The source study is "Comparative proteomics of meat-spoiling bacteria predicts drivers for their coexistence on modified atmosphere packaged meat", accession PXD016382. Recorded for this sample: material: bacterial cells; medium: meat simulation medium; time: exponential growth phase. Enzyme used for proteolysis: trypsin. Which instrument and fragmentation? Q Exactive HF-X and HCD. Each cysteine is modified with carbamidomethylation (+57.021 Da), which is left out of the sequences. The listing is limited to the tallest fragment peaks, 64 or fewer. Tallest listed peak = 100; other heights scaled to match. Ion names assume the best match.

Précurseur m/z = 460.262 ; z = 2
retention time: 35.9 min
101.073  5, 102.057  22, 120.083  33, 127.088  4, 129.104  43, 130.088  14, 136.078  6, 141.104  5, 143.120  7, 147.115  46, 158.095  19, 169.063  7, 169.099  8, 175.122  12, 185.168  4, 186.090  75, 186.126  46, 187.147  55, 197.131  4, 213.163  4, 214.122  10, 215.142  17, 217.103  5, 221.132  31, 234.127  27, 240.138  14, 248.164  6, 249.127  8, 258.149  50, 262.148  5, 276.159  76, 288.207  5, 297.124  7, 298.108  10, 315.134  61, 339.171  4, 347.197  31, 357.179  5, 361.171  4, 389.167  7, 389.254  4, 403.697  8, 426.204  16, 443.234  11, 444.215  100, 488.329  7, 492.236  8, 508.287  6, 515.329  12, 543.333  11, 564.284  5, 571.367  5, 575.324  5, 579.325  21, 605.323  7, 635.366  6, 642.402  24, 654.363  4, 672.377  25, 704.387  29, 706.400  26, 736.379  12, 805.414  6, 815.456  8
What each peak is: 158.095 [y1-17], 175.122 [y1], 186.126 [a2], 214.122 [b2], 288.207 [y2], 389.254 [y3], 488.329 [y4], 571.367 [y5-64], 635.366 [y5], 642.402 [y6-64], 706.400 [y6]
Possible peptides:
  NVAM[Oxidation]VTLR [90%]
Theoretical neutral mass: 918.4957 Da; Share of listed intensity explained: 14%; Bonds covered: 6 of 7; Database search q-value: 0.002; Order not fixed by the main ion series: N1-V2